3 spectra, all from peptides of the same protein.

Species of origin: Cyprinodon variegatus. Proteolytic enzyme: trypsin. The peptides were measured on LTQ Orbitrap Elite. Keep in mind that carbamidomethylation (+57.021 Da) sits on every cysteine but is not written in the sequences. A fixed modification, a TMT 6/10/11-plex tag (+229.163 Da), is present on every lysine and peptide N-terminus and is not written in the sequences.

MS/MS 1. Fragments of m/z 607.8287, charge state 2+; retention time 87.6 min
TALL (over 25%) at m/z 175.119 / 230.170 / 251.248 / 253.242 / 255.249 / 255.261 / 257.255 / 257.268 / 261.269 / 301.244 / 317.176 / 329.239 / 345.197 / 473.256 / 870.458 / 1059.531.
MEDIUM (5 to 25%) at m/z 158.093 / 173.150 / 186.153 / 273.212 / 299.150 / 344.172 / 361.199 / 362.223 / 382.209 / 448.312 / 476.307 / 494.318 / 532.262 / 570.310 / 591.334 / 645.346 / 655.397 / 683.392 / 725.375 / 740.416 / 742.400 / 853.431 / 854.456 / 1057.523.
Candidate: DQPLGNWR, 99%
Explained peaks: y1-NH3 (158.093), y1 (175.119), intact tag (230.170), y2-NH3 (344.172), b1 (345.197), y2 (361.199), internal PLGN (382.209), b2 (473.256), y4 (532.262), b3 (570.310), y5 (645.346), a4 (655.397), b4 (683.392), y6-NH3 (725.375), b5 (740.416), y6 (742.400), y7-NH3 (853.431), b6 (854.456), y7 (870.458)

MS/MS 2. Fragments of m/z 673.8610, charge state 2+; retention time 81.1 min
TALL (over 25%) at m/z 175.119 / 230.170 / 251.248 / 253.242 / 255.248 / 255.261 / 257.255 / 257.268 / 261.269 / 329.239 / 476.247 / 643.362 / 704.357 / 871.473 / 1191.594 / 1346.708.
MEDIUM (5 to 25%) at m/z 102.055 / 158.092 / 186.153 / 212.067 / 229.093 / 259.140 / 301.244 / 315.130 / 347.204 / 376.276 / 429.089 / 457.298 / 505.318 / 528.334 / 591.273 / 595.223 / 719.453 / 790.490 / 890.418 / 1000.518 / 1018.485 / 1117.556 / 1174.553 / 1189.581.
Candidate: VQADLDEATR, 99%
Explained peaks: imm. E (102.055), y1-NH3 (158.092), y1 (175.119), intact tag (230.170), y2-NH3 (259.140), a1 (301.244), internal QAD (315.130), b1 (329.239), y3 (347.204), b2 (457.298), y4 (476.247), b3 (528.334), y5 (591.273), b4 (643.362), y6 (704.357), b6 (871.473), y8 (890.418), b7 (1000.518), y9 (1018.485), parent (1346.708)

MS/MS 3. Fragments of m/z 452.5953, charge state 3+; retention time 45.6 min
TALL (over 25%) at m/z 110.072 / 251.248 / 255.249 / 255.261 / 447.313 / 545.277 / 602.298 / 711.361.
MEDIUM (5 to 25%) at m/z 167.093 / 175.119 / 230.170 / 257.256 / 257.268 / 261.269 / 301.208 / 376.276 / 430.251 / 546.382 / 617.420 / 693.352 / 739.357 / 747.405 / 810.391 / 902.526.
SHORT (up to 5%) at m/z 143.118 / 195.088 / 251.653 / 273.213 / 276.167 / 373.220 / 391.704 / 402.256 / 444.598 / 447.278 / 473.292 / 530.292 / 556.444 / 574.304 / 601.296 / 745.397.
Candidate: AEDGHAVAK, 99%
Explained peaks: imm. H (110.072), internal GH-CO (167.093), internal GH (195.088), intact tag (230.170), a1 (273.213), b1 (301.208), y1 (376.276), a2 (402.256), b2 (430.251), y2 (447.313), b3 (545.277), y3 (546.382), a4 (574.304), b4 (602.298), y4 (617.420), a5 (711.361), b5 (739.357), b6 (810.391)

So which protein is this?
Lamin B2 (A0A3Q2CXX1).

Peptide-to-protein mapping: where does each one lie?
VQADLDEATR (109-118), AEDGHAVAK (172-180), DQPLGNWR (464-471).

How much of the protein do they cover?
5% coverage, from 27 of 577 residues.